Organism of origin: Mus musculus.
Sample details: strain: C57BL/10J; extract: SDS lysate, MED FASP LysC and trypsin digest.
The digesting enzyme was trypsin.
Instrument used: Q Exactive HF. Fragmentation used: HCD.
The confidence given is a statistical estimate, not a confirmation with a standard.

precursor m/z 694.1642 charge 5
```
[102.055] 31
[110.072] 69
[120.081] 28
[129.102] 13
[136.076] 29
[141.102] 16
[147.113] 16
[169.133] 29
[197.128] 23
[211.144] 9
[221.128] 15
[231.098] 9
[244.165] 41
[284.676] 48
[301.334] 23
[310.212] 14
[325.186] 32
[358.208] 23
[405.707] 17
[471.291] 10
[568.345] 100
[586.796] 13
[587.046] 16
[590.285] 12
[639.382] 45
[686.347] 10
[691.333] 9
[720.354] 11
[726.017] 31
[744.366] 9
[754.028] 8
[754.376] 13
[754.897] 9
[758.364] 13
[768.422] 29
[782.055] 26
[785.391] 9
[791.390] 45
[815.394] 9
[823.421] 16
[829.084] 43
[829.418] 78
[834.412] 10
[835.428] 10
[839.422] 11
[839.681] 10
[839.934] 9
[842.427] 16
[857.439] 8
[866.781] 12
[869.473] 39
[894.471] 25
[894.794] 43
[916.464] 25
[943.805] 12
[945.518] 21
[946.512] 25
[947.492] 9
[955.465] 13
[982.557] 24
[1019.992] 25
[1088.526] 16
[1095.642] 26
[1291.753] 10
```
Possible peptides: {"IW(ox)HHTFYNELRVAPEEHPVLLTEAPLNPK": "45%", "IWH(ox)HTFYNELRVAPEEHPVLLTEAPLNPK": "15%", "IWHH(ox)TFYNELRVAPEEHPVLLTEAPLNPK": "15%"}
The doubt is over which residue is modified.
Fragment ions for the leading candidate:
147.11  y1 +K
244.17  y2 +P
358.21  y3 +N
471.29  y4 +L
568.35  y5 +P
284.68  y5++
639.38  y6 +A
768.42  y7 +E
869.47  y8 +T
982.56  y9 +L
1095.64  y10 +L
1291.75  y12 +PV
590.29  b4
691.33  b5 +T
842.43  b13++
955.47  b15++ +PE
1019.99  b16++ +E
1088.53  b17++ +H
726.02  b17+++
758.36  b18+++ +P
791.39  b19+++ +V
829.08  b20+++ +L
866.78  b21+++ +L
129.10  y1-H2O
169.13  int. PV-CO
197.13  int. PV
211.14  int. PL
231.10  int. TE
310.21  int. PVL
325.19  int. PLN
102.06  E immonium
110.07  H immonium
120.08  F immonium
136.08  Y immonium
829.42  b20+++ M+1